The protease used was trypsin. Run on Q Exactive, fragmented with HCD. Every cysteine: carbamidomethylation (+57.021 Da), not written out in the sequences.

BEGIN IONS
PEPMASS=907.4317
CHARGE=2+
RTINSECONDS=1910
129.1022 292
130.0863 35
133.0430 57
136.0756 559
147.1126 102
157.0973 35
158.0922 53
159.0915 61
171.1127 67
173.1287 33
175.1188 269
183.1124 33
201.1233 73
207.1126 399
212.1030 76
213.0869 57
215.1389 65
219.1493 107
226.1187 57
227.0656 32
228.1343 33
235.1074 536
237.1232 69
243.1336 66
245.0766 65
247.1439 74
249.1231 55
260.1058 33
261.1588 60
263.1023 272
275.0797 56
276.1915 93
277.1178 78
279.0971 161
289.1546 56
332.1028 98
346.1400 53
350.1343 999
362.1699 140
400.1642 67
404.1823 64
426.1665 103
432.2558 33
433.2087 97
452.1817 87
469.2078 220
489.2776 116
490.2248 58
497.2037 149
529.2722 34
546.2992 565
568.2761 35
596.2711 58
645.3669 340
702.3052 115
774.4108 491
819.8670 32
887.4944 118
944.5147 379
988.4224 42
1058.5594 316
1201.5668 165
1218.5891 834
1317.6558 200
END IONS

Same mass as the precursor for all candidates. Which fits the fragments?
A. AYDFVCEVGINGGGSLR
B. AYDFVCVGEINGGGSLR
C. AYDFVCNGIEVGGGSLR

Option C. The counts of b and y ions that match are 11 for A, 11 for B and 15 for C.

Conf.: 0.99
Ions assigned: 175.1188: y1, 432.2558: y4, 489.2776: y5, 546.2992: y6, 645.3669: y7, 774.4108: y8, 887.4944: y9, 944.5147: y10, 1058.5594: y11, 1218.5891: y12, 1317.6558: y13, 235.1074: b2, 350.1343: b3, 497.2037: b4, 596.2711: b5, 158.0922: y1-NH3, 529.2722: y6-NH3, 1201.5668: y12-NH3, 207.1126: a2, 469.2078: a4, 568.2761: a5, 129.1022: internal VG-CO, 157.0973: internal VG, 171.1127: internal GI, 173.1287: internal SL-CO, 183.1124: internal SL-H2O, 201.1233: internal SL, 215.1389: internal IE-CO, 219.1493: internal FV-CO, 243.1336: internal IE, 247.1439: internal FV, 260.1058: internal VC, 263.1023: internal DF, 275.0797: internal CN, 279.0971: internal YD, 332.1028: internal CNG, 362.1699: internal DFV, 426.1665: internal YDF, 133.0430: imm. C(cam), 136.0756: imm. Y